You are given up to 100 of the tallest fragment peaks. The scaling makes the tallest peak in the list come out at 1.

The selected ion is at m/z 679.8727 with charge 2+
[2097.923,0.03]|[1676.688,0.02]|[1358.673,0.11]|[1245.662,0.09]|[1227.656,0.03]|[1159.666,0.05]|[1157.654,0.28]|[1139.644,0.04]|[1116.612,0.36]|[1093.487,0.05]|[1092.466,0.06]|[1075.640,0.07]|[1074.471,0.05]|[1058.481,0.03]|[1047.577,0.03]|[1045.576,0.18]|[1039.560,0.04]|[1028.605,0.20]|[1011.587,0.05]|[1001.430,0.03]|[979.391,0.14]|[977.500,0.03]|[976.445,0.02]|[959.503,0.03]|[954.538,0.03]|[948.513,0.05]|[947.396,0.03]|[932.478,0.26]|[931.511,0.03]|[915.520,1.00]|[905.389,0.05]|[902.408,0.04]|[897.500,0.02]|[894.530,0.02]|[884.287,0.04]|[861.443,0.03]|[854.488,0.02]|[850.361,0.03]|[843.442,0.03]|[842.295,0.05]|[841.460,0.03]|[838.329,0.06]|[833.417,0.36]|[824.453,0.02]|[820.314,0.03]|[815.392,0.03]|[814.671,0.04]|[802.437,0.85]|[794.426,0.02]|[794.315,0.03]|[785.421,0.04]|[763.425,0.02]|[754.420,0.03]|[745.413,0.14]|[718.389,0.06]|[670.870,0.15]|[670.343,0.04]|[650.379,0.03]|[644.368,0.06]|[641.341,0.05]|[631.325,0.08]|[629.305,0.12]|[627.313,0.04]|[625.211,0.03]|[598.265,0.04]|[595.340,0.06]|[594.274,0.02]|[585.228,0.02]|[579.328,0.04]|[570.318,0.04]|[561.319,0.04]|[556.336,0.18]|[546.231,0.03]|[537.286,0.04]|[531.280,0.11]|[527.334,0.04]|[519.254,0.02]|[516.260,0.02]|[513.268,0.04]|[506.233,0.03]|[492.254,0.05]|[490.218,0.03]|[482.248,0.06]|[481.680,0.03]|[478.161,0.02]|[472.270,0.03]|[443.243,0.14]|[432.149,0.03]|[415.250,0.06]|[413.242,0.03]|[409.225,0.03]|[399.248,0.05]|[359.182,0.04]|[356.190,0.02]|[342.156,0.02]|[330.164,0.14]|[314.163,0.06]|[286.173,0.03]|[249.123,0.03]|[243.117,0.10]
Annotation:
718.389: y6
833.417: y7
932.478: y8
1045.576: y9
1116.612: y10
1245.662: y11
314.163: b3
641.341: b6
841.460: b8
954.538: b9
815.392: y7-H2O
1227.656: y11-H2O
286.173: a3
670.870: precursor-H2O++
Proposed sequence: LEALVDSLLEEK (0.99)
Modified residues: none
Molecular formula: C60H103N13O22
Theoretical neutral mass: 1357.7341 Da
Error: -2.4 ppm
Explained intensity: 22%
Backbone bonds with an ion: 8 of 11
Source protein: Zn(2)-C6 fungal-type domain-containing protein (PDIGIT_LOCUS14869, A0A9W4UUF7)
Position in protein: 75-86
Neutral mass: 1357.731 Da
Likely co-fragmented peptide: TVEILGTLENLR, charge 2, m/z 679.38; its peaks: b3 330.164, b4 443.243, y4 531.280, y5 644.368, y6 745.413, y7 802.437, y8 915.520, y9 1028.605

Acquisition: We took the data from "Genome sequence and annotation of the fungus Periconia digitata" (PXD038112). Taxon: Periconia digitata. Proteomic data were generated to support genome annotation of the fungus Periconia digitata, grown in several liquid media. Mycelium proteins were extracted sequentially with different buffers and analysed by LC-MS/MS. Proteins were cut into peptides with trypsin. Measurements were performed with timsTOF Pro as the instrument.